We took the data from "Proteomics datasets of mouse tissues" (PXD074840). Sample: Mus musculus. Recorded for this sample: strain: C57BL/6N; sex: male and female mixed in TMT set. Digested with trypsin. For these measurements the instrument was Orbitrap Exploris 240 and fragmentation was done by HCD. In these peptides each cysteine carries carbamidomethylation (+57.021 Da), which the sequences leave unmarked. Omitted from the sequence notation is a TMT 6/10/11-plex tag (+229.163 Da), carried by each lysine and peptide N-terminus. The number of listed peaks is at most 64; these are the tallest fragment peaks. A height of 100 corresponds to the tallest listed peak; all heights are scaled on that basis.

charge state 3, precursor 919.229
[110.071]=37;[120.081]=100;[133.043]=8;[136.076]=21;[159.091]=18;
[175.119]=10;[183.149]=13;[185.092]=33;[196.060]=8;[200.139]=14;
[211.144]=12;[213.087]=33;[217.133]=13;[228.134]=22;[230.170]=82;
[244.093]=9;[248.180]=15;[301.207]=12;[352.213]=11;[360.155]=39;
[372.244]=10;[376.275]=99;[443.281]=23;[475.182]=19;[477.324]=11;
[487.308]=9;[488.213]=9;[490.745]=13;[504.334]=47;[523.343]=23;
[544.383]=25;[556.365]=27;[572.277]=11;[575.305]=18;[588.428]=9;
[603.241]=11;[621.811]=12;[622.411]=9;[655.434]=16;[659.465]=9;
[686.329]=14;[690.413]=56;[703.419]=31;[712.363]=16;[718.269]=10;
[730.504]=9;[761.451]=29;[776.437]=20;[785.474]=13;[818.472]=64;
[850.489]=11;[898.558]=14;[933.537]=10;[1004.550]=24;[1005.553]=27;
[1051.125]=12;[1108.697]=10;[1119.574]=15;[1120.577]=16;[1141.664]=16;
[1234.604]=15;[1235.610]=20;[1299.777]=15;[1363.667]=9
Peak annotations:
- 376.275: y1
- 588.428: y3
- 659.465: y4
- 730.504: y5
- 544.383: y6++
- 1051.125: y16++
- 301.207: b1
- 372.244: b2
- 443.281: b3
- 556.365: b4
- 655.434: b5
- 1141.664: b10
- 133.043: Imm-C(cam)
- 230.170: whole tag
Ranked matches: {"AAAIVGCIGVIAEVDKAALVK": "confident"}
Modifications: only the fixed ones
Chemical formula: C116[13C]12H222N27[15N]3O33S
Calculated mass: 2754.6650 Da
Matched intensity: 26%
Backbone bonds with an ion: 11 of 20
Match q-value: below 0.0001
Source protein: Urocanate hydratase (Uroc1, Q8VC12)
Organism: Mus musculus
Precursor neutral mass: 2754.665 Da
Residues the ladder does not order: G6-V10, I11-D15, L19-V20